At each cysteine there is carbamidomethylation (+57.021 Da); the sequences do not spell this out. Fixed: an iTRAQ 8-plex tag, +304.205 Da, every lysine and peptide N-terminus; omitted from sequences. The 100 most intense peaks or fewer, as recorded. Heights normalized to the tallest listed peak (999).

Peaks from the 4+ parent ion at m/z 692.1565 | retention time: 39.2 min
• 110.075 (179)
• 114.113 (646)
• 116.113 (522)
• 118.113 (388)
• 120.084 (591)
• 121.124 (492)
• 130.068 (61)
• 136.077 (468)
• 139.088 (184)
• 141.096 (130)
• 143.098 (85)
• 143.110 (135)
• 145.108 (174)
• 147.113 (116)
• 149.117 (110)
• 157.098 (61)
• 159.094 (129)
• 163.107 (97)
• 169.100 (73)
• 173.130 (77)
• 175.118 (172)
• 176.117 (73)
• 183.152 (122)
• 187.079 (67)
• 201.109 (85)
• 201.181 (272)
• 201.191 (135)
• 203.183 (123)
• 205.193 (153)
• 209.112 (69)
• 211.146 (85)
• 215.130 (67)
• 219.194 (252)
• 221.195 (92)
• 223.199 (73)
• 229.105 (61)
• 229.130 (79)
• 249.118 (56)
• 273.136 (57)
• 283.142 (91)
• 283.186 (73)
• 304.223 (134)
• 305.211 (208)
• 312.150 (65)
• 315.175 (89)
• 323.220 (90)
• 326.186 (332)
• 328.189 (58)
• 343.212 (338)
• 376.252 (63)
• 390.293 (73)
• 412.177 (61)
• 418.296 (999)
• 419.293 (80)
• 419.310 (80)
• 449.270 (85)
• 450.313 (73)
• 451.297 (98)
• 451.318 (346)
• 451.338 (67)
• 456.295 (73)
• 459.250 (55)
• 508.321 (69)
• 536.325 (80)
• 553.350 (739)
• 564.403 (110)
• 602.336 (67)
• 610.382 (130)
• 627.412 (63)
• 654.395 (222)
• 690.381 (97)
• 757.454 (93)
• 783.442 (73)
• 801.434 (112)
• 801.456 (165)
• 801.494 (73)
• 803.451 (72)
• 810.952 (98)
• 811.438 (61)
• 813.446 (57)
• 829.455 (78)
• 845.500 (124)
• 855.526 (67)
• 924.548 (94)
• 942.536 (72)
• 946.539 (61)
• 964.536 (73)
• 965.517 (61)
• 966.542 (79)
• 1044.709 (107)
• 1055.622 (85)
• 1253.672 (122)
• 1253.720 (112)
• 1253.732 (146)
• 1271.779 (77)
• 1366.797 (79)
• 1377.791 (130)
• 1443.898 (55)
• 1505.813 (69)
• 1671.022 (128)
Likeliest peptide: LPPKVESLESLYFTPIPAR, confident, 99%
PTMs: only the fixed ones
Calculated monoisotopic mass: 2764.5989 Da
Error: -0.7 ppm
Explained intensity: 40%
Source protein: Nuclear mitotic apparatus protein 1 N-terminal hook domain-containing protein (NUMA1, A0ABI8A9V2)
Location: 1770-1788
Stretches of unproven order: P2-K4, V5-E9, S10-L11, P17-A18
Assignments: 114.113 reporter, 116.113 reporter, 118.113 reporter, 136.077 immonium Y, 175.118 y1, 229.130 y2-NH3, 326.186 y3-NH3, 343.212 y3, 418.296 b1, 456.295 y4, 536.325 y5-NH3, 553.350 y5, 627.412 internal PPK, 654.395 y6, 783.442 y18+++, 801.456 y7, 801.494 b9++, 855.526 internal PPKVE, 964.536 y8, 1044.709 b4, 1671.022 b10-H2O

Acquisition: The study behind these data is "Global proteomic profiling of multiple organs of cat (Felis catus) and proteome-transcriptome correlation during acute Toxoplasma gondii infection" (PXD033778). The analysed material came from Felis catus. Experimental condition: time: 7 days post-infection. Digest: trypsin. Data acquired on TripleTOF 5600.